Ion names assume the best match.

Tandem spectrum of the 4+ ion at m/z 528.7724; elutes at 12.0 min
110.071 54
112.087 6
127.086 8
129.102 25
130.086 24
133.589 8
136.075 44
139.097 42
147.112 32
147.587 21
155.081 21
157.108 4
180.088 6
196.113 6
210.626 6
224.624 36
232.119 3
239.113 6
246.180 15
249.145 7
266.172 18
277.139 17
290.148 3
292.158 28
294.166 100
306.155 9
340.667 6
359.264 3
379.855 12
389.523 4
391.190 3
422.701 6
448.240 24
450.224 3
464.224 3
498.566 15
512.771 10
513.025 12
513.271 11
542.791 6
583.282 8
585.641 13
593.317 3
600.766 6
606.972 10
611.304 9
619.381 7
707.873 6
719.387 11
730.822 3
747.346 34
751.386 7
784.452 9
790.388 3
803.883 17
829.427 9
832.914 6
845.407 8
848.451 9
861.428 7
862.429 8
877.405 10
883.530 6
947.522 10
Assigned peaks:
147.112 y1
246.180 y2
359.264 y3
619.381 y5
848.451 y7
947.522 y8
542.791 y9(2+)
593.317 y10(2+)
707.873 y12(2+)
751.386 y13(2+)
832.914 y14(2+)
861.428 y15(2+)
606.972 y16(3+)
294.166 b2
147.587 b2(2+)
196.113 b3(2+)
448.240 b4
224.624 b4(2+)
611.304 b5
306.155 b5(2+)
464.224 b8(2+)
583.282 b10(2+)
747.346 b13(2+)
498.566 b13(3+)
803.883 b14(2+)
877.405 b15(2+)
129.102 y1-H2O
130.086 y1-NH3
784.452 y7-CH4SO
719.387 y13-CH4SO(2+)
829.427 y15-CH4SO(2+)
277.139 b2-NH3
340.667 b6-H2O(2+)
391.190 b7-H2O(2+)
266.172 a2
512.771 precursor-CH4SO(4+)
127.086 internal PG-CO
155.081 internal PG
239.113 internal TH
110.071 imm(H)
112.087 imm(R-NH3)
136.075 imm(Y)
513.025 precursor-CH4SO(4+) 13C
513.271 precursor-CH4SO(4+) 13C2
Assignment: RHPGYSTQTHVNDLM[Oxidation]LVK - near certain
Intensity explained: 80% | From protein: Kallikrein-7 (KLK7, P49862) | Protein positions: 100-117 | Taxon: Homo sapiens | Observed mass: 2111.060 Da | Residues whose order the peaks leave open: R1-H2, T7-Q8, N12-D13

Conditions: Organism of origin: Homo sapiens. Fragment ions were generated by HCD.